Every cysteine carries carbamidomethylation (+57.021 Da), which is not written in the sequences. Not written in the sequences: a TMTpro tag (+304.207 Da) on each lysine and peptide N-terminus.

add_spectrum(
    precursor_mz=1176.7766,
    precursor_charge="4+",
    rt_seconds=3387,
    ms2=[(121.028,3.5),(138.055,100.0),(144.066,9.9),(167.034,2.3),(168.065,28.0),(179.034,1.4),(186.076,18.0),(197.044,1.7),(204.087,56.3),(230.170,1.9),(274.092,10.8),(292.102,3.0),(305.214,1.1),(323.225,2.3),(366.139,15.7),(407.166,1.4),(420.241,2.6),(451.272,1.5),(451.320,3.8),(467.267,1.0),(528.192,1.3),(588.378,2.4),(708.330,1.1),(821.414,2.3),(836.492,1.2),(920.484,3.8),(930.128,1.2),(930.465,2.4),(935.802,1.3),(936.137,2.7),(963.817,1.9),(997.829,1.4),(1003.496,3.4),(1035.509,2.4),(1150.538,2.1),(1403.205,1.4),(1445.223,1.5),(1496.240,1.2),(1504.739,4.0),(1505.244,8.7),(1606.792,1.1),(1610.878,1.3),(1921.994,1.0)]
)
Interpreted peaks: y1 = 451.320 | y2 = 588.378 | y4 = 836.492 | b1 = 420.241 | b3 = 708.330 | b4 = 821.414 | b5 = 920.484 | b6 = 1035.509 | b7 = 1150.538 | HexNAc fragment oxonium = 138.055 | HexNAc fragment oxonium = 144.066 | HexNAc-2H2O oxonium = 168.065 | HexNAc-H2O oxonium = 186.076 | HexNAc oxonium = 204.087 | HexHexNAc oxonium = 366.139 | Hex2HexNAc oxonium = 528.192 | Y0^3 = 935.802 | Y1^3 = 1003.496 | Y0^2 = 1403.205 | Y1^2 = 1504.739 | intact tag = 305.214 | Y0^3 iso1 = 936.137 | Y1^2 iso1 = 1505.244
Proposed sequence: DQCIVDDITYNVNDTFHK, glycosylated (about 1899 Da of glycan, composition uncertain)
Estimated probability: 90%
Other possibilities: none
Precursor neutral mass: 4703.077 Da

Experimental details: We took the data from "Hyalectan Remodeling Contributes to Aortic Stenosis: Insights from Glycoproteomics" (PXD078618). Organism: Homo sapiens. Recorded for this sample: material: aortic valve leaflet; extract: guanidine HCl extract, glycopeptide enriched (HILIC-Z); multiplexed groups: control valve, noncalcified and calcified regions of diseased valve, pooled reference. Proteins were digested with trypsin. Instrument and fragmentation method: Orbitrap Ascend, HCD.